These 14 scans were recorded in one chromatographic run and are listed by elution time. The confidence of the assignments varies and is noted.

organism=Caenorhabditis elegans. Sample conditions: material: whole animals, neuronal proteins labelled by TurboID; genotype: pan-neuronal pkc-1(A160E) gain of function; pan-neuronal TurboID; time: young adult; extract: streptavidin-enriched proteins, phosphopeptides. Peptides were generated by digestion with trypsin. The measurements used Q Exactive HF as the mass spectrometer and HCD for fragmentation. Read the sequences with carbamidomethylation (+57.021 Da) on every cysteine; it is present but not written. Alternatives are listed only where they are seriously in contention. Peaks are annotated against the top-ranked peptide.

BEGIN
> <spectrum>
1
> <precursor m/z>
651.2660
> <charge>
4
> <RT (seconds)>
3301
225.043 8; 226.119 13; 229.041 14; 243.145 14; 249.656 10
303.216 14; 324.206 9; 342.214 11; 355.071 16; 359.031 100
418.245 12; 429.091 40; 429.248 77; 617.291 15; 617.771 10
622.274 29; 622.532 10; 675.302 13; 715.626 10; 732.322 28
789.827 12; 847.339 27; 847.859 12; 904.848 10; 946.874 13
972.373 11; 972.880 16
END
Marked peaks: nothing assigned
Peptide matches: no peptide assigned

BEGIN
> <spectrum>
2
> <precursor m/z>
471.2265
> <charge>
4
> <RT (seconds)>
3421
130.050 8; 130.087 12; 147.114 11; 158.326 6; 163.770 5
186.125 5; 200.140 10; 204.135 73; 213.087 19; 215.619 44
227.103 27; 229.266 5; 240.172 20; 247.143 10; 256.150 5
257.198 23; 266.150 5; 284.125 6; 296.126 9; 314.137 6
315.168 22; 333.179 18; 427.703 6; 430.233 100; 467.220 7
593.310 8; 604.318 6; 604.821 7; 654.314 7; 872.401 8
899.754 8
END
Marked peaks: nothing assigned
Peptide matches: no reliable match

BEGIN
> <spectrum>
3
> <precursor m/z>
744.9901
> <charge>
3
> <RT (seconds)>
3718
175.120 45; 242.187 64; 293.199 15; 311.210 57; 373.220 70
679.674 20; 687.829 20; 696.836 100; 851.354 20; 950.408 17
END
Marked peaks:
175.12 y1+
242.19 b2+
311.21 b3-H3PO4+
373.22 y3+
851.35 b7+
Peptide matches:
#1 KLS[+79.9663]PTEDVKNGNENSS[+79.9663]PTR, 0.75
#2 KLS[+79.9663]PTEDVKNGNENS[+79.9663]SPTR, 0.10
#3 anything else, 0.15
The peaks do not settle the modification site.

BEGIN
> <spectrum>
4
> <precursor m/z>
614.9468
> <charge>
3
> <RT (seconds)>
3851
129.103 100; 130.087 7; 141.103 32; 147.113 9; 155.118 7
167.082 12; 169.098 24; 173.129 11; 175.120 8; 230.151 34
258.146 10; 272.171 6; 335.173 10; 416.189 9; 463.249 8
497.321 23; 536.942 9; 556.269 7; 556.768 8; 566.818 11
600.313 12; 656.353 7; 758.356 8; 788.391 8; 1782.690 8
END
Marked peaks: nothing assigned
Peptide matches: not identified

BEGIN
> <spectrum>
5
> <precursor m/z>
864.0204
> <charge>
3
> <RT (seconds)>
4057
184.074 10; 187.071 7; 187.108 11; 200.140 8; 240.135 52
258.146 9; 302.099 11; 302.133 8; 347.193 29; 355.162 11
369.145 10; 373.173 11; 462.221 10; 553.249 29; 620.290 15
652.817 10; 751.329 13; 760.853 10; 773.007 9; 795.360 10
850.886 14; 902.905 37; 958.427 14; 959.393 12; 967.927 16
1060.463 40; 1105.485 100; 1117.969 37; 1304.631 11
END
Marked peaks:
187.07 int. GE
187.11 int. SV
200.14 int. AK
240.14 b3-H2O+
258.15 b3+
302.10 int. DGE
302.13 y6-NH3++
347.19 y3+
355.16 b4-H2O+
373.17 b4+
462.22 y4+
553.25 y10++
620.29 y6+
652.82 y12++
751.33 y7+
760.85 y14++
795.36 y15-H3PO4++
902.91 y17-H3PO4++
1060.46 y20-H3PO4++
1105.49 y10+
1117.97 y21-H3PO4++
1304.63 y12+
Peptide matches:
#1 ASVDGEESQS[+79.9663]TDAKPQEMSADAEK, 0.60
#2 ASVDGEES[+79.9663]QSTDAKPQEMSADAEK, 0.20
#3 ASVDGEESQST[+79.9663]DAKPQEMSADAEK, 0.10
The peaks do not settle the modification site.

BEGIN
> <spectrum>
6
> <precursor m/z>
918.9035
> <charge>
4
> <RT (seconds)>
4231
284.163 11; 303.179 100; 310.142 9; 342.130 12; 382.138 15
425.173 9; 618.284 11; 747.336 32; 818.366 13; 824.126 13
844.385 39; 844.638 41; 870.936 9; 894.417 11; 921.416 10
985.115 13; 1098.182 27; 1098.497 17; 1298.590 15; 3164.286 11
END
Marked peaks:
284.16 b3-H3PO4+
303.18 y2+
342.13 int. PED
382.14 b3+
618.28 y5+
747.34 y6+
818.37 y7+
894.42 parent-H3PO4++++
1098.50 y18++
1298.59 y22++
Peptide matches:
#1 SLT[+79.9663]PEDPEKPTDSVQEHQQKDQEQAEAEDQR, 0.35
#2 S[+79.9663]LTPEDPEKPTDSVQEHQQKDQEQAEAEDQR, 0.25
#3 anything else, 0.40
The peaks do not settle the modification site.

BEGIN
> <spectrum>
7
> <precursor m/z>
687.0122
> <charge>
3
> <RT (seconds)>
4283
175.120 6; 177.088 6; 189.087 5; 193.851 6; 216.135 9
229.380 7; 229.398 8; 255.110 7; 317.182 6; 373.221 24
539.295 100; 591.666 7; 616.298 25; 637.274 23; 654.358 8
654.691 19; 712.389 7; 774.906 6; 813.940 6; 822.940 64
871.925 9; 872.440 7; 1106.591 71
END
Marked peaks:
175.12 y1+
189.09 b2+
216.14 int. SK
317.18 b3+
373.22 y3+
539.30 y5-H3PO4+
637.27 y5+
654.36 b12++
822.94 y15-H3PO4++
871.93 y15++
Peptide matches:
#1 TSKPSTLPERPIDPS[+79.9663]PTR, 0.90
Explained intensity: 58%
Order not fixed by the main ion series: T1-S2, P4-I12, P14-S15, P16-T17

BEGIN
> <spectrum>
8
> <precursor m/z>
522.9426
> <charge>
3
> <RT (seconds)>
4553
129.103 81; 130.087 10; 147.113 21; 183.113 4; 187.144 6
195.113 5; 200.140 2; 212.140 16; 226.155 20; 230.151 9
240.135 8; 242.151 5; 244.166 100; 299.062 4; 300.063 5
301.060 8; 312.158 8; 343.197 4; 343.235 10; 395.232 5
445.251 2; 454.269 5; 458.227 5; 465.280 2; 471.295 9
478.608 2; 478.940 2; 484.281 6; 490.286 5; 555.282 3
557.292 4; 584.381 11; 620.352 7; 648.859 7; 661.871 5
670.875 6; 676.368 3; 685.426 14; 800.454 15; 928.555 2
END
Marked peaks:
129.10 y1-H2O+
130.09 y1-NH3+
147.11 y1+
230.15 y2-H3PO4+
490.29 parent-H3PO4+++
555.28 y9++
620.35 b11++
661.87 b12-H3PO4++
670.88 y12-H3PO4++
Peptide matches:
#1 KVETTEKNVLPT[+79.9663]K, 0.70
#2 KVETT[+79.9663]EKNVLPTK, 0.10
#3 anything else, 0.20
The peaks do not settle the modification site.

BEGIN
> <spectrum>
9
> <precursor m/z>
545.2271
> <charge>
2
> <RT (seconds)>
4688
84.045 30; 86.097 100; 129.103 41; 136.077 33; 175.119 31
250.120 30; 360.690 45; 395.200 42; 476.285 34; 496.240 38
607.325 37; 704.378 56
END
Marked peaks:
86.10 imm(L/I)
175.12 y1+
476.29 y4+
496.24 parent-H3PO4++
607.33 y5+
704.38 y6+
Peptide matches:
#1 M[+15.9949]AS[+79.9663]PMSTLR, 0.85
#2 MAS[+79.9663]PM[+15.9949]STLR, 0.10
The peaks do not settle the modification site.
Explained intensity: 57%
Order not fixed by the main ion series: M1-S3, S6-L8

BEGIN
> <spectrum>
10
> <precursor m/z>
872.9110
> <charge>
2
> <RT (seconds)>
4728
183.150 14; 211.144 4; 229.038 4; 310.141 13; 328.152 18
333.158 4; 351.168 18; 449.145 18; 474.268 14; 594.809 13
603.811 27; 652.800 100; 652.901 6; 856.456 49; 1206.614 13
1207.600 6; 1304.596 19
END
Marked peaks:
183.15 int. PI-CO
211.14 int. PI
310.14 b3-H2O+
328.15 b3+
449.15 int. PPSS[+79.9663]
474.27 y4+
603.81 y12-H3PO4++
652.80 y12++
856.46 y8+
1206.61 y12-H3PO4+
1304.60 y12+
Peptide matches:
#1 [+42.0106]-STPIPPSS[+79.9663]PPSTPTTR, 0.75
#2 [+42.0106]-STPIPPS[+79.9663]SPPSTPTTR, 0.15
The peaks do not settle the modification site.

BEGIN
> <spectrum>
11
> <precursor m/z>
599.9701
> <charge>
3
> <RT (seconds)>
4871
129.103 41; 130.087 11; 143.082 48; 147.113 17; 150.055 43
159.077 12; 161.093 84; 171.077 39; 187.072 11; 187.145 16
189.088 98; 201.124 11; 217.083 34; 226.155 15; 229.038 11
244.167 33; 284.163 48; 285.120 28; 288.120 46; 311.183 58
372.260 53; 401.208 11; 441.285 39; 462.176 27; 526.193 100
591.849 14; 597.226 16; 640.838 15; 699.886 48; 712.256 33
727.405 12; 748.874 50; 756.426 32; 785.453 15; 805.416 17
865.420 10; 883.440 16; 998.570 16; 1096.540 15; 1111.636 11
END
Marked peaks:
129.10 y1-H2O+
130.09 y1-NH3+
147.11 y1+
161.09 a2+
171.08 b2-H2O+
189.09 b2+
201.12 int. LS
217.08 int. SE
226.16 int. PK
284.16 b3-H2O+
288.12 int. SEA
372.26 y3+
441.29 y4-H3PO4+
591.85 y11-H3PO4++
640.84 y11++
699.89 y13-H3PO4++
748.87 y13++
756.43 y14-H3PO4++
785.45 y7-H3PO4+
805.42 y14++
865.42 y7-H2O+
883.44 y7+
998.57 y9-H3PO4+
1096.54 y9+
Peptide matches:
#1 STLSEALNVDTKS[+79.9663]PKK, 0.98
Explained intensity: 63%
Order not fixed by the main ion series: S1-T2, S4-E5, A6-L7, N8-V9, D10-S13, P14-K15

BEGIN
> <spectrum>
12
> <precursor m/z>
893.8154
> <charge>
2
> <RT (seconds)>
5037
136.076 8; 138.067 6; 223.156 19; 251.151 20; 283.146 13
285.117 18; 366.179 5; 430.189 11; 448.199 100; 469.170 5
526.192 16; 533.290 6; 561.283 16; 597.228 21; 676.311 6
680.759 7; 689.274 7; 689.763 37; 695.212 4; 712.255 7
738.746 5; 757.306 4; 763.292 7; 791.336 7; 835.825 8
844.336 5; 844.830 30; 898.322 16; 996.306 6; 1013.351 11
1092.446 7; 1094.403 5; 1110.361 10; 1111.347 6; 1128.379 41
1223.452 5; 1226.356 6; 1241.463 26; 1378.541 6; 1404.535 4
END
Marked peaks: nothing assigned
Peptide matches: no peptide assigned

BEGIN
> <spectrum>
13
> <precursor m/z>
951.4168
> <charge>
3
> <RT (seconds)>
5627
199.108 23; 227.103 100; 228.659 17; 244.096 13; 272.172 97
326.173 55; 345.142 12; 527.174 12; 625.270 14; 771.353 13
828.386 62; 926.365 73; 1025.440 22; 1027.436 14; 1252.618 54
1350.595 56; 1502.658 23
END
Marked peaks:
199.11 int. TP
227.10 int. PE
244.10 int. NE
272.17 y2+
326.17 int. PEV
345.14 int. NET
625.27 y5+
771.35 y7-H3PO4+
828.39 y8-H3PO4+
926.37 y8+
1025.44 y9+
1027.44 b9-H2O+
1252.62 y12-H3PO4+
1350.60 y12+
1502.66 b13+
Peptide matches:
#1 EGKLDEEDELNETPEVVGEDSVS[+79.9663]PR, 0.85
#2 EGKLDEEDELNETPEVVGEDS[+79.9663]VSPR, 0.05
The peaks do not settle the modification site.
Explained intensity: 96%
Order not fixed by the main ion series: E1-T13, P14-V16, G18-D20, S21-S23, P24-R25

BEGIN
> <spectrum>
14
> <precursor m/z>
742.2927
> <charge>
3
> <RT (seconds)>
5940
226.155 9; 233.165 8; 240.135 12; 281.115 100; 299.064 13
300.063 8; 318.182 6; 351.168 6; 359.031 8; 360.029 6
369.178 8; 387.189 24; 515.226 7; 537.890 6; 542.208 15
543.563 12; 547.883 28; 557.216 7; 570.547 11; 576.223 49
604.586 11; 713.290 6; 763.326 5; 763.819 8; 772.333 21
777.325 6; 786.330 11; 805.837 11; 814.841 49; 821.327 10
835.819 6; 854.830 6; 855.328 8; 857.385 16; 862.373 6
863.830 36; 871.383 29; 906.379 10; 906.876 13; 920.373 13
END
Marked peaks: nothing assigned
Peptide matches: no peptide assigned